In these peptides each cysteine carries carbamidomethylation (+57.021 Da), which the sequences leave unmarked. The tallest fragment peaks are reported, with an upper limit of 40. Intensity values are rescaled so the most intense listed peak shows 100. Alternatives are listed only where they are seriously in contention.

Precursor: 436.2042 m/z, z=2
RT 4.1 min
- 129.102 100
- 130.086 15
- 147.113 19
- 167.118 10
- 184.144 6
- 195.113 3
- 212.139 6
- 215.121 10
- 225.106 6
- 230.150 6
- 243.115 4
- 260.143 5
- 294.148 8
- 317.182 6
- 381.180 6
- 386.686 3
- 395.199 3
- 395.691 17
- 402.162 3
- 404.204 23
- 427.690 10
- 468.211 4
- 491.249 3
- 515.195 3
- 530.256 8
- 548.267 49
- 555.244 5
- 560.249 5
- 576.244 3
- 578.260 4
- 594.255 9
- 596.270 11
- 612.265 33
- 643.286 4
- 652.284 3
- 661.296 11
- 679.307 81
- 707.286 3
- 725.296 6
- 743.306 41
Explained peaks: 147.113 [y(1) +K], 294.148 [y(2) +M(+15.99)], 381.180 [y(3) +S], 468.211 [y(4) +S], 555.244 [y(5) +S], 612.265 [y(6) +G], 743.306 [y(7) +M], 260.143 [b(2) +KM], 578.260 [b(6)], 725.296 [b(7) +M(+15.99)], 129.102 [y(1)-H2O], 130.086 [y(1)-NH3], 230.150 [y(2)-CH4SO], 317.182 [y(3)-CH4SO], 491.249 [y(5)-CH4SO], 548.267 [y(6)-CH4SO], 594.255 [y(6)-H2O], 679.307 [y(7)-CH4SO], 243.115 [b(2)-NH3], 560.249 [b(6)-H2O], 661.296 [b(7)-CH4SO], 707.286 [b(7)-H2O], 404.204 [parent-CH4SO++], 427.690 [parent-NH3++]
Possible peptides:
1. KMGSSSM(+15.99)K	0.99
Mods: oxidation on M7
Error: -0.1 ppm
Intensity explained: 82%
Bonds covered: 7 of 7
Order not fixed by the main ion series: none

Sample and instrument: Sample: Homo sapiens. Sample conditions: clinical group: histologically normal; time: adult; material: pancreas; extract: basic reversed-phase peptide fractionation; method: basic reversed-phase fractionation, LTQ Orbitrap Elite; fraction: 13. The peptides result from digestion with trypsin. Peptide fragmentation: HCD.